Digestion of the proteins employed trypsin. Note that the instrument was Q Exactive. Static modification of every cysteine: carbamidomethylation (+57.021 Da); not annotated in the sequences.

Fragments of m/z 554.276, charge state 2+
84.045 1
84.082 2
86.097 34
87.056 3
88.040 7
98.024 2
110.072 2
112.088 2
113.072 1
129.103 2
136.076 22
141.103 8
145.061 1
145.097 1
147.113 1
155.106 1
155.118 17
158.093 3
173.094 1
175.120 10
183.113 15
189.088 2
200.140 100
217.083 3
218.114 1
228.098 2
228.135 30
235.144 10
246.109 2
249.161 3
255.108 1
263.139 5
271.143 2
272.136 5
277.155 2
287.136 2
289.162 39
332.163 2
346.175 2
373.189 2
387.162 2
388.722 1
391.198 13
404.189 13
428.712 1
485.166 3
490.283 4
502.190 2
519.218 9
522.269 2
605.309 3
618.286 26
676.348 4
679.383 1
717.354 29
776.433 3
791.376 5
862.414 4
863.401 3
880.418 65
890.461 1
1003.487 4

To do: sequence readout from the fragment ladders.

Precursor m/z = 554.276, charge = 2+, neutral mass = 1106.537 Da.

The y series is read from the C-terminus and starts from water plus a proton (19.018):
y1 175.120: +156.102 = R
y2 289.162: +114.042 = N
y3 404.189: +115.027 = D
y4 519.218: +115.029 = D
y5 618.286: +99.068 = V
y6 717.354: +99.068 = V
y7 880.418: +163.064 = Y
Mass difference, last y ion to MH+: 227.13 = a mass that would fit A + R, or L/I + N, or Q + V

b series, N-terminal residue first, counted from a proton (1.007):
b2 228.135: +227.128 = a mass that would fit A + R, or L/I + N, or Q + V
b3 391.198: +163.063 = Y

These steps get as far as <227.128>YVVDDNR, leaving the gaps open.

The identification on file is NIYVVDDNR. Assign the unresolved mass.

227.128: NI, 227.127 by calculation
Its calculated mass is 1106.536 Da, and the precursor gives 1106.537.

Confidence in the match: secure, 99%
Fragment assignments: 86.097 [immonium L/I], 87.056 [a1], 88.040 [immonium D], 112.088 [immonium R-NH3], 136.076 [immonium Y], 158.093 [y1-NH3], 175.120 [y1], 200.140 [a2], 228.135 [b2], 235.144 [YV-CO internal], 249.161 [IY-CO internal], 263.139 [YV internal], 272.136 [y2-NH3], 277.155 [IY internal], 289.162 [y2], 373.189 [b3-H2O], 387.162 [y3-NH3], 391.198 [b3], 404.189 [y3], 502.190 [y4-NH3], 519.218 [y4], 618.286 [y5], 717.354 [y6], 862.414 [y7-H2O], 880.418 [y7]